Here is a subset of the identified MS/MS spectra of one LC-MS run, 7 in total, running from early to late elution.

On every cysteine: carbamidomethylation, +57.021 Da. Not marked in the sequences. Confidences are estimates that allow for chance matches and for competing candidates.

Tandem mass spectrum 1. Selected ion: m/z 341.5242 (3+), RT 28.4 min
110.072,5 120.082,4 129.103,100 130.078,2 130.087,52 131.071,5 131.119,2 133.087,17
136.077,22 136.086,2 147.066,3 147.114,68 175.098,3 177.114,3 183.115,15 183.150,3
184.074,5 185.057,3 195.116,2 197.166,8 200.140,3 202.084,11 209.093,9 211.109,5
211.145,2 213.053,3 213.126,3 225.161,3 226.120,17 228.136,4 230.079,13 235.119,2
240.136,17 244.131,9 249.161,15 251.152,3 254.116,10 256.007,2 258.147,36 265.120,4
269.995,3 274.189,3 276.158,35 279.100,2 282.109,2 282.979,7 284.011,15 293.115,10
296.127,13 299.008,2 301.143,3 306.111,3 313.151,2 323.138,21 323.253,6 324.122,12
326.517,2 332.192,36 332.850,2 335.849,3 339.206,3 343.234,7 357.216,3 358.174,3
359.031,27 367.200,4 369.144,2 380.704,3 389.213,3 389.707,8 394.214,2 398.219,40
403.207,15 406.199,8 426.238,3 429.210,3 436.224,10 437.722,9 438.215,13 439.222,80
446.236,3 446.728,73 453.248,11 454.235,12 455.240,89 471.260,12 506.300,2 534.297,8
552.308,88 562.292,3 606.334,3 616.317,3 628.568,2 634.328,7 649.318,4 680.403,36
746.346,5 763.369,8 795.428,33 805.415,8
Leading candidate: LNDKLYEK
How sure: 0.99
Not ruled out: nothing close
Cleavages seen: 7 of 7
Ion assignments:
ion	m/z
y1-18	129.103
y7(2+)	455.240
y4	552.308
y3	439.222
y7-17(2+)	446.728
y1	147.114
y1-17	130.087
y6(2+)	398.219
y2-18	258.147
y5	680.403
y5-17(2+)	332.192
y2	276.158
y6	795.428
Y immonium	136.077
internal ND	230.079
b4	471.260
b4-17	454.235
internal ND-28	202.084
b4-18	453.248
internal YE	293.115
internal DK	244.131
y4-18	534.297
y6-17(2+)	389.707
internal LYE	406.199
b2-17	211.109
internal YE-28	265.120
b2	228.136
internal NDK	358.174
y6-18(2+)	389.213
a2	200.140
internal DKL	357.216
y7-18(2+)	446.236
parent-17(3+)	335.849

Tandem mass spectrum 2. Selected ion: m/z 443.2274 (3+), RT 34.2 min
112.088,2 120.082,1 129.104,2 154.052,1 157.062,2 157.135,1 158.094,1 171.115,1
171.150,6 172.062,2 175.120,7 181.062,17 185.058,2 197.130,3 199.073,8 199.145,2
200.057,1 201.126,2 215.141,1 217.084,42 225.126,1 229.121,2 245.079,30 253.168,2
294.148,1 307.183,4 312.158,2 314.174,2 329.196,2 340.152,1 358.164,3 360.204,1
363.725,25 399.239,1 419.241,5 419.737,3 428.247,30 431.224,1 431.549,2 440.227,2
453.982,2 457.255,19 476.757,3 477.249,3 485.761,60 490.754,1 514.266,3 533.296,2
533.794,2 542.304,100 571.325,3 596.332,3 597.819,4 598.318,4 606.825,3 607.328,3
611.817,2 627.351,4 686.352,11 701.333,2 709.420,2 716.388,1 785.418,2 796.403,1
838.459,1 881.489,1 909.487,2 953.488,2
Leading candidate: DELDELRPGQR
How sure: 0.99
Not ruled out: nothing close
Cleavages seen: 9 of 10
Ion assignments:
ion	m/z
y9(2+)	542.304
y8(2+)	485.761
a2	217.084
b2	245.079
y7(2+)	428.247
y6(2+)	363.725
y4	457.255
y1	175.120
y7-18(2+)	419.241
y10-18(2+) iso1	598.318
y10-18(2+)	597.819
y5(2+)	307.183
b3	358.164
y8-17(2+)	477.249
y8-18(2+)	476.757
y10(2+) iso1	607.328
y5-17	596.332
y10(2+)	606.825
internal DELR	514.266
y7-17(2+)	419.737
y4-17	440.227
y9-17(2+)	533.794
y6-17	709.420
y9-18(2+)	533.296
internal LD	229.121
y8-17	953.488
internal LD-28	201.126
R-17 immonium	112.088
y7-17	838.459
y3	360.204
internal ELR	399.239
y1-17	158.094
b3-18	340.152

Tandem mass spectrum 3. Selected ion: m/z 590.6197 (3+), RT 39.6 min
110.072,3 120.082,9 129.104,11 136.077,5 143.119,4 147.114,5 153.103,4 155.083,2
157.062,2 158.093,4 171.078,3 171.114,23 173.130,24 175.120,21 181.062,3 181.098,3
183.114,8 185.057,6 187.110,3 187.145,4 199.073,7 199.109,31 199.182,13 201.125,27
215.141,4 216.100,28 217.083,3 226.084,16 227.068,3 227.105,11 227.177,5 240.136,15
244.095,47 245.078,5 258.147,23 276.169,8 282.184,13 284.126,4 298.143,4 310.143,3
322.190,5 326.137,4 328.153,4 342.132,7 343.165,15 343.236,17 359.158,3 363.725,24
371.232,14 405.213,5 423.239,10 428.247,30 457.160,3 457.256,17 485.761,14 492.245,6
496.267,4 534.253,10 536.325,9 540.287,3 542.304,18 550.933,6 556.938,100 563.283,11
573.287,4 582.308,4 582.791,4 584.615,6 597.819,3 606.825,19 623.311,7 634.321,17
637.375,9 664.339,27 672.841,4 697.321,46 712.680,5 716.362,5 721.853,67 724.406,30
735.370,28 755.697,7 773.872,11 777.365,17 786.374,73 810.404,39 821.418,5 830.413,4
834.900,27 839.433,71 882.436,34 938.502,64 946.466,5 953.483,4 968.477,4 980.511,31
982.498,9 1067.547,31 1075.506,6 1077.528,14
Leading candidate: TPEDDELDELRPGQR
How sure: 0.99
Not ruled out: nothing close
Cleavages seen: 11 of 14
Ion assignments:
ion	m/z
y14(3+)	556.938
y13(2+)	786.374
y12(2+)	721.853
b12-17(2+)	697.321
b2	199.109
y7(2+)	428.247
y11(2+)	664.339
y14(2+)	834.900
y6(2+)	363.725
a2	171.114
y1	175.120
y10(2+)	606.825
y9(2+)	542.304
y4	457.256
y13-18(2+)	777.365
y8(2+)	485.761
internal PED	342.132
parent-18(3+)	584.615
y8-17	953.483
b3	328.153
y1-17	158.093
b2-18	181.098
internal PEDD	457.160
y10-18(2+)	597.819
b3-18	310.143

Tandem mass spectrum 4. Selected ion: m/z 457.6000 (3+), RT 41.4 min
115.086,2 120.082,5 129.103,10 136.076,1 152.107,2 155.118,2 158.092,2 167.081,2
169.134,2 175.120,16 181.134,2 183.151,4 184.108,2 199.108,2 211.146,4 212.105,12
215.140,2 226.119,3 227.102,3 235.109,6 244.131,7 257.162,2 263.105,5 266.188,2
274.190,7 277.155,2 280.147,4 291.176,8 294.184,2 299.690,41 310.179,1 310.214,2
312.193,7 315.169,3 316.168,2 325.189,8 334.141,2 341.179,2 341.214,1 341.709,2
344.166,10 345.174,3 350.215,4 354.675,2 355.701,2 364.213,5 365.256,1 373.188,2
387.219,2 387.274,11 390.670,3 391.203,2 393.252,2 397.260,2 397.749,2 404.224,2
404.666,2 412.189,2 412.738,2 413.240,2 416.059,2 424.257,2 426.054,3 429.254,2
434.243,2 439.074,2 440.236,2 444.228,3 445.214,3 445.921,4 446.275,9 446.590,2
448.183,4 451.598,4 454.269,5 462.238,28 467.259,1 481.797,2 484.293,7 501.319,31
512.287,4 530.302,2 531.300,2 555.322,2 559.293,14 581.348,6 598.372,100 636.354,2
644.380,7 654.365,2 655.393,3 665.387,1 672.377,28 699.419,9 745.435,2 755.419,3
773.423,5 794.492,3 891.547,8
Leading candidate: KDFAPLTPNIVR
How sure: 0.99
Not ruled out: nothing close
Cleavages seen: 10 of 11
Ion assignments:
ion	m/z
y5	598.372
y5(2+)	299.690
y4	501.319
b4	462.238
b6	672.377
y1	175.120
b5	559.293
internal PN	212.105
y3	387.274
y6	699.419
y8-18(2+)	446.275
internal PNI	325.189
y8-18	891.547
y5-17(2+)	291.176
internal PLT	312.193
y4-17	484.293
b2	244.131
y2	274.190
a6	644.380
y5-17	581.348
internal DF-28	235.109
internal DF	263.105
b7	773.423
F immonium	120.082
parent-18(3+)	451.598
internal PL	211.146
internal PL-28	183.151
b5(2+)	280.147
y6(2+)	350.215
y7-18	794.492
b4-18	444.228
b7-18	755.419
b2-18	226.119
b2-17	227.102
b4-17	445.214
y2-17	257.162
a5	531.300
internal FAPL	429.254
a4	434.243
y9-18(2+)	481.797
internal DFA	334.141
b3-18	373.188
internal PLT-18	294.184
internal PNIV	424.257
b6-18	654.365
b3	391.203
b7(2+)	387.219
internal FAP	316.168
internal PN-28	184.108
y7-18(2+)	397.749
y1-17	158.092
internal LT	215.140
internal TP	199.108
a7	745.435

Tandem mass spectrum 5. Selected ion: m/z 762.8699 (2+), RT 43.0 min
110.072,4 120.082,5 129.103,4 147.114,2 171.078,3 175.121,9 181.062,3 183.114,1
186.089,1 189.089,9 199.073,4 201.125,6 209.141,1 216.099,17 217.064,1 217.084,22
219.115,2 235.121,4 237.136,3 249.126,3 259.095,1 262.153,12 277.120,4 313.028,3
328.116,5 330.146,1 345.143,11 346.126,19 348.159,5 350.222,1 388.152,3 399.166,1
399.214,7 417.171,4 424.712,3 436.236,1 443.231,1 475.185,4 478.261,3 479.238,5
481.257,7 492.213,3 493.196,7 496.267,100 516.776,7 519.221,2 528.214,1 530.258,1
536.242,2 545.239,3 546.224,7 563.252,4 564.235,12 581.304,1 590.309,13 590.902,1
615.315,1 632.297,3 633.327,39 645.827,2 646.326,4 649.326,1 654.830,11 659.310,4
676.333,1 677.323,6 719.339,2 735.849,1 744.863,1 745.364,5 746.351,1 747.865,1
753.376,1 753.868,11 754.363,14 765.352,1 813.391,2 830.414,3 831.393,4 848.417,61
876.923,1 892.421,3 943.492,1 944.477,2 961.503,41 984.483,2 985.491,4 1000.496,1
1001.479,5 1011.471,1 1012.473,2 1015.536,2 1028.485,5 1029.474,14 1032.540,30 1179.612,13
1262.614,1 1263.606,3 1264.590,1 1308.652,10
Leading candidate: SQ(deam)EFALSQHPHSR
How sure: 0.99
Not ruled out: nothing close
Cleavages seen: 10 of 12
Ion assignments:
ion	m/z
y4	496.267
y7	848.417
y8	961.503
y5	633.327
y9	1032.540
b2	217.084
b3	346.126
internal SQ	216.099
b9	1029.474
parent-17(2+)	754.363
y10	1179.612
y10(2+)	590.309
b5	564.235
y2	262.153
parent-18(2+)	753.868
y11(2+)	654.830
y11	1308.652
a2	189.089
y1	175.121
b4	493.196
y9(2+)	516.776
y3	399.214
b5-18	546.224
y8(2+)	481.257
internal LS	201.125
b6	677.323
internal EFA	348.159
a9	1001.479
b3-18	328.116
y4-17	479.238
F immonium	120.082
internal HP	235.121
b4-18	475.185
b2-18	199.073
y7-17	831.393
H immonium	110.072
internal EF	277.120
b6-18	659.310
y7(2+)	424.712
b11(2+)	632.297
internal EF-28	249.126
y4-18	478.261
b8	892.421
y7-18	830.414
a5	536.242
internal FA	219.115
y8-17	944.477
b9-18 iso1	1012.473
y11-18(2+)	645.827
y10-18(2+)	581.304
a6	649.326
internal Q(deam)E	259.095
b9-18	1011.471
internal LS-18	183.114
internal EFA-18	330.146
y5-18	615.315
y8-18	943.492

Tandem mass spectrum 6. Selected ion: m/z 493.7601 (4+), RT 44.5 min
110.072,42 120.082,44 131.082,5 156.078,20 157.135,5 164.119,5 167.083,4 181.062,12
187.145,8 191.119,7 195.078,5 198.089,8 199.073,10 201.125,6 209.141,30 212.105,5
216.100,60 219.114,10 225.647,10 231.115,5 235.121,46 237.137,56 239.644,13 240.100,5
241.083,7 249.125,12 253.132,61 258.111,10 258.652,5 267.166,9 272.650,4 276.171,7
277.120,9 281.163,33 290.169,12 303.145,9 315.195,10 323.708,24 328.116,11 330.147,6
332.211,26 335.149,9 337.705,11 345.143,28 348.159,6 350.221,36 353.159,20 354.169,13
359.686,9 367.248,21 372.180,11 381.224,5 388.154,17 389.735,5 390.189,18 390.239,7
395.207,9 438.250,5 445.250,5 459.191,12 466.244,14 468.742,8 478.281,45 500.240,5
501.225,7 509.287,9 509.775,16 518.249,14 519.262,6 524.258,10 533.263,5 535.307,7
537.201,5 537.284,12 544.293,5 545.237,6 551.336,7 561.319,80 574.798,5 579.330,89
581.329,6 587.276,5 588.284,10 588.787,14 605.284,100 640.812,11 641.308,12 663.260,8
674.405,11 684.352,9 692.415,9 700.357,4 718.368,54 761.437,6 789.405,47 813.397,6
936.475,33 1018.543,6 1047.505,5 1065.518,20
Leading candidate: HVIQTLSQEFALSQHPH
How sure: 0.99
Not ruled out: nothing close
Cleavages seen: 14 of 16
Ion assignments:
ion	m/z
y5	605.284
b5	579.330
b5-18	561.319
y2	253.132
internal SQ	216.100
b2	237.137
y6	718.368
y7	789.405
y2-18	235.121
b4	478.281
F immonium	120.082
H immonium	110.072
b3	350.221
b5-18(2+)	281.163
y8	936.475
a2	209.141
internal SQE	345.143
b3-18	332.211
internal SQH	353.159
y1	156.078
y9	1065.518
y3	390.189
b9-18(2+)	509.775
y10-18(2+) iso1	588.787
y4	518.249
internal LSQH	466.244
b4(2+)	239.644
internal EF-28	249.125
y11(2+) iso1	641.308
b5(2+)	290.169
y11(2+)	640.812
y3-18	372.180
b6-18	674.405
b6-18(2+)	337.705
y10-18(2+)	588.284
y9-18(2+)	524.258
internal QE	258.111
internal FA	219.114
y5(2+)	303.145
b6	692.415
internal EF	277.120
y6(2+)	359.686
internal SQH-18	335.149
y7(2+)	395.207
y8(2+)	468.742
internal SQ-18	198.089
a5	551.336
internal FA-28	191.119
y4-17	501.225
internal LS	201.125
b9-18	1018.543
b7-18	761.437
internal EFA	348.159
internal EFA-18	330.147
y5-18	587.276
b8-18(2+)	445.250
b7-18(2+)	381.224
y9-18	1047.505
y4-18	500.240
y9(2+)	533.263
internal QE-18	240.100
y6-18	700.357

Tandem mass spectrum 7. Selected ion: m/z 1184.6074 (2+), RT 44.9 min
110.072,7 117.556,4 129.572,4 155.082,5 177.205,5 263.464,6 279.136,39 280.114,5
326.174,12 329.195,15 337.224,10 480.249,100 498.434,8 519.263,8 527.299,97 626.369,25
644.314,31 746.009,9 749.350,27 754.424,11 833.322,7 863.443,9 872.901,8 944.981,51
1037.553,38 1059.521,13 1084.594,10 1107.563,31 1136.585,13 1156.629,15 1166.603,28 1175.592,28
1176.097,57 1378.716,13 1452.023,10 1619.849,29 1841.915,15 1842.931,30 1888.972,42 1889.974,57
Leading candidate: PGPLDGPDLQASHSELQVPTPGR
How sure: 0.90
Not ruled out: nothing close
Cleavages seen: 8 of 22
Ion assignments:
ion	m/z
b5	480.249
y5	527.299
y18 iso1	1889.974
parent-17(2+)	1176.097
y18(2+)	944.981
y18	1888.972
y21(2+)	1107.563
b18 iso1	1842.931
y15	1619.849
parent-18(2+)	1175.592
b8	749.350
y6	626.369
y3	329.195
b18	1841.915
y13	1378.716
internal PLD	326.174
y7	754.424
b6-18	519.263
H immonium	110.072
b2	155.082

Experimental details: Organism of origin: Homo sapiens. Fragmentation | HCD.